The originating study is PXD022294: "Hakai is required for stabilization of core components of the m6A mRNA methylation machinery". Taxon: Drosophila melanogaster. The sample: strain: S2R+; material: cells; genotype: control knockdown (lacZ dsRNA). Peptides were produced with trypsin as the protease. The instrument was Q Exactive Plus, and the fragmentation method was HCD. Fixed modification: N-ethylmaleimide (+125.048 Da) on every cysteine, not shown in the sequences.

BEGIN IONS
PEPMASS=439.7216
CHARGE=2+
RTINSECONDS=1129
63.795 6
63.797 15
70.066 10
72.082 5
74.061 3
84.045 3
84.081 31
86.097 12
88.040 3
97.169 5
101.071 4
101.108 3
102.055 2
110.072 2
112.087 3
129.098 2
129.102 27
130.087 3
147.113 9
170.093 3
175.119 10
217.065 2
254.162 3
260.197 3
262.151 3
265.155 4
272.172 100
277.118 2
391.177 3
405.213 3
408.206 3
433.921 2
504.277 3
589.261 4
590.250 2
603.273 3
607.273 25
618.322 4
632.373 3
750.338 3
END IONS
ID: KFESDPR (prob. 0.99)
Modified residues: none; Share of listed intensity explained: 63%; Cleavages seen: 5 of 6; Neutral mass: 877.429 Da
Annotation: 70.066 is imm P, 84.045 is imm E-H2O, 84.081 is imm K-NH3, 88.040 is imm D, 101.108 is a1, 102.055 is imm E, 112.087 is imm R-NH3, 175.119 is y1, 254.162 is y2-H2O, 272.172 is y2, 277.118 is int FE, 405.213 is b3, 589.261 is b5-H2O, 590.250 is b5-NH3, 603.273 is y5, 607.273 is b5, 750.338 is y6